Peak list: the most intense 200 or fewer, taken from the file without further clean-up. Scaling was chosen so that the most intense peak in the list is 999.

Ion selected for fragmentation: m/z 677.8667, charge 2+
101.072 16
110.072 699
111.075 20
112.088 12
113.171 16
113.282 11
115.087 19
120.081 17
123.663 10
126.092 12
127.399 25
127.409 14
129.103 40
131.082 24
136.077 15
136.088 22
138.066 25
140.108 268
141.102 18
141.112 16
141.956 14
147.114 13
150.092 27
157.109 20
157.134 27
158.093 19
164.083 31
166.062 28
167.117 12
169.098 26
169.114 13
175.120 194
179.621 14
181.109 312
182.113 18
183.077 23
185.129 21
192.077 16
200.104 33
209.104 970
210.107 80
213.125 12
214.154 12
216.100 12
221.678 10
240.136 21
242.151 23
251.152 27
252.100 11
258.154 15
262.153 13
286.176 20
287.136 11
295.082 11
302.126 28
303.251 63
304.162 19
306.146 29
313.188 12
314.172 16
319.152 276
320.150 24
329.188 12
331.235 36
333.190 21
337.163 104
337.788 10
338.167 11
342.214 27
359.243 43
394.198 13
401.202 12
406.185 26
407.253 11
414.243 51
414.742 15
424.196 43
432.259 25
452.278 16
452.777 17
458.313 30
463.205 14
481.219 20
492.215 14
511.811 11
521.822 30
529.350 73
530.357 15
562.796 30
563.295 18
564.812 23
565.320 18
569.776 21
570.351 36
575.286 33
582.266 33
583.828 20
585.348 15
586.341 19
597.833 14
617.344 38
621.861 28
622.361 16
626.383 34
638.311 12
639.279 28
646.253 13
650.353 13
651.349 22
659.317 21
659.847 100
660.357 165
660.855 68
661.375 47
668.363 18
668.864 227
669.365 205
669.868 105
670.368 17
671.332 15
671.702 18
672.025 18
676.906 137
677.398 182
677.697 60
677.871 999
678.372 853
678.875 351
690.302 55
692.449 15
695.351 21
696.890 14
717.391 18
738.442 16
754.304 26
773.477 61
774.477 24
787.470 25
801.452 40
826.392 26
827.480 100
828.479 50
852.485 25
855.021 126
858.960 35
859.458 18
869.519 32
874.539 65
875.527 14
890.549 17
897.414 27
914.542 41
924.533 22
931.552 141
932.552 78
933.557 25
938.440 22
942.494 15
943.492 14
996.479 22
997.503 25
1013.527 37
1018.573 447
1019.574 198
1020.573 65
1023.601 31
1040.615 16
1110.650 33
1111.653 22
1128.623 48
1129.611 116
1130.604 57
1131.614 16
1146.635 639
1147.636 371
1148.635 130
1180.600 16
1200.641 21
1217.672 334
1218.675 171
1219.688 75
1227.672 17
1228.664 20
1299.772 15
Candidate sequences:
* HAQSGTIMAVK[Propionyl]R, probability 90%
Formula: C57H99N19O17S
Theoretical neutral mass: 1353.7187 Da
Mass error: +0.1 ppm
Intensity explained: 69%
Source protein: Dual specificity mitogen-activated protein kinase kinase 3 (MAP2K3, P46734)
Taxon: Homo sapiens
Neutral mass: 1353.719 Da
Order not fixed by the main ion series: none
Interpreted peaks: imm. Q at 101.072 | imm. H at 110.072 | imm. H iso1 at 111.075 | imm. R-NH3 at 112.088 | y1-H2O at 157.109 | y1-NH3 at 158.093 | y1 at 175.120 | a2 at 181.109 | a2 iso1 at 182.113 | int AQ at 200.104 | b2 at 209.104 | b2 iso1 at 210.107 | int QS at 216.100 | int AQS at 287.136 | b3-H2O at 319.152 | b3 at 337.163 | b3 iso1 at 338.167 | y2-NH3 at 342.214 | y2 at 359.243 | b4-H2O at 406.185 | b4 at 424.196 | y3 at 458.313 | b5-H2O at 463.205 | b5 at 481.219 | y4 at 529.350 | y4 iso1 at 530.357 | y10-H2O++ at 564.812 | b6 at 582.266 | precursor-H2O++ at 668.864 | precursor-H2O++ iso1 at 669.365 | precursor-H2O++ iso2 at 669.868 | precursor-H2O++ iso3 at 670.368 | precursor++ at 677.871 | precursor++ iso1 at 678.372 | precursor++ iso2 at 678.875 | b7 at 695.351 | y6 at 773.477 | y6 iso1 at 774.477 | b8 at 826.392 | y8 at 931.552 | y8 iso1 at 932.552 | y8 iso2 at 933.557 | y9 at 1018.573 | y9 iso1 at 1019.574 | y9 iso2 at 1020.573 | y10-H2O at 1128.623 | y10-NH3 at 1129.611 | y10 at 1146.635 | y10 iso1 at 1147.636 | y10 iso2 at 1148.635 | y11-NH3 at 1200.641 | y11 at 1217.672 | y11 iso1 at 1218.675 | y11 iso2 at 1219.688

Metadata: Origin (species): Homo sapiens. Sample conditions: strain: U2OS; material: cells (histone gel bands from total extract). Proteins were proteolysed with trypsin. MS/MS on Q Exactive HF, fragmentation by HCD.